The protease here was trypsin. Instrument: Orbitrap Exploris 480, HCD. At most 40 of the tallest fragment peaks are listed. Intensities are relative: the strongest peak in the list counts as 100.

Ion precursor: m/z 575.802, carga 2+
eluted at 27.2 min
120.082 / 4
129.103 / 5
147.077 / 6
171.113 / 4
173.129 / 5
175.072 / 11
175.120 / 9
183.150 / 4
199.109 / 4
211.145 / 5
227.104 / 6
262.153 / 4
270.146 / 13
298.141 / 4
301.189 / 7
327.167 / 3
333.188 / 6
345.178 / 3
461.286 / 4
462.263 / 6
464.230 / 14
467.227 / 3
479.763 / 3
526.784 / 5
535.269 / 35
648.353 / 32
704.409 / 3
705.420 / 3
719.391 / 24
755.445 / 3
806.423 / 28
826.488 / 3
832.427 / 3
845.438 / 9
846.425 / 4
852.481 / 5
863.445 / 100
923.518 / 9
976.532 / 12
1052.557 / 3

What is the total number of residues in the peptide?
Peptide length = 12 residues.

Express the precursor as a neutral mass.
The calculation (m/z − 1.00728) × 2 returns 1149.589 Da.

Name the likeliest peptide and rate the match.
SSIGSALAMASR
Reliability: very high
Next best: none

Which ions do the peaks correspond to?
mz,ion
147.077,a2
171.113,internal IG
175.072,b2
175.120,y1
262.153,y2
270.146,b3-H2O
327.167,b4-H2O
333.188,y3
345.178,b4
464.230,y4
479.763,y10-H2O^2+
535.269,y5
648.353,y6
719.391,y7
806.423,y8
845.438,y9-H2O
846.425,y9-NH3
863.445,y9
976.532,y10

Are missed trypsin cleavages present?
None.

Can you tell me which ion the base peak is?
m/z 863.445 is labelled y9, which refers to the last 9 residues (GSALAMASR), charge 1+.

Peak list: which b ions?
b2 and b4.